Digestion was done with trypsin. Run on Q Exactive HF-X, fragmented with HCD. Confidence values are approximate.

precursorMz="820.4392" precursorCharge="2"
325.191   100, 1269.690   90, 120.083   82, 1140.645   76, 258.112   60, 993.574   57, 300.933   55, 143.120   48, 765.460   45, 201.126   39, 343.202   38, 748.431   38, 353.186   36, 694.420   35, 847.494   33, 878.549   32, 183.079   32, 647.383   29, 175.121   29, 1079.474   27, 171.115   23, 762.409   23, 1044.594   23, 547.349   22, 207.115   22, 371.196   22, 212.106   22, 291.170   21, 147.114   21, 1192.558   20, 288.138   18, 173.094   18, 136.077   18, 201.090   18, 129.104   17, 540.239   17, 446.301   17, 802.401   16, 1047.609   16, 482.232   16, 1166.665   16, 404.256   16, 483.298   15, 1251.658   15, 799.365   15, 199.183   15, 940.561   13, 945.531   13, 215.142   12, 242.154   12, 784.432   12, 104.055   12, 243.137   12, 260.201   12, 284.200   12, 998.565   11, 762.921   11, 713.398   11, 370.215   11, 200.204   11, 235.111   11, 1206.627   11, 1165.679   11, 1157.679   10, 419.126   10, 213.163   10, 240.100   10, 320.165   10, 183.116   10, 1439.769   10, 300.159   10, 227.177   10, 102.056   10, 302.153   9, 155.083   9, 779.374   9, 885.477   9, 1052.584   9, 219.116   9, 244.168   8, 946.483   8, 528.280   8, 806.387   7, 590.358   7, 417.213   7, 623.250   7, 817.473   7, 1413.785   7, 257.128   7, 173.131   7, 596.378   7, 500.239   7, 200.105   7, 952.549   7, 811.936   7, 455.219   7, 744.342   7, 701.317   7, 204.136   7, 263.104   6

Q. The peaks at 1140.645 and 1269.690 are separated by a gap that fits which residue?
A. Delta = 129.045; match: glutamate (E) (residue mass 129.043).

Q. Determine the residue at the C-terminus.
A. Lysine, K.

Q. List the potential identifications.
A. {"EAGIEFDLAFTSVLK": "90%"}

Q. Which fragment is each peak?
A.
m/z 102.056: a1
m/z 120.083: Imm-F
m/z 129.104: y1-18
m/z 147.114: y1
m/z 173.094: a2
m/z 183.079: b2-18
m/z 201.090: b2
m/z 240.100: b3-18
m/z 242.154: int(AGI)
m/z 258.112: b3
m/z 260.201: y2
m/z 300.159: int(GIE)
m/z 302.153: int(AFT-18)
m/z 320.165: int(AFT)
m/z 343.202: a4
m/z 353.186: b4-18
m/z 371.196: b4
m/z 446.301: y4
m/z 482.232: b5-18
m/z 500.239: b5
m/z 547.349: y5
m/z 694.420: y6
m/z 748.431: y7-17
m/z 765.460: y7
m/z 811.936: parent-17^2
m/z 878.549: y8
m/z 993.574: y9
m/z 1140.645: y10
m/z 1269.690: y11

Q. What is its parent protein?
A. 2,3-bisphosphoglycerate-dependent phosphoglycerate mutase (gpmA, A0AAW9K2P9, Carnobacterium maltaromaticum), residues 44 to 58.

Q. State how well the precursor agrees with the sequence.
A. The error is +8.1 ppm, given a calculated m/z of 820.4325.

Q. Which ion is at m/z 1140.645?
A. For m/z 1140.645, the assignment is y10: the last 10 residues (FDLAFTSVLK), charge 1+.

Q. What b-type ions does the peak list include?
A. b2, b3, b4 and b5.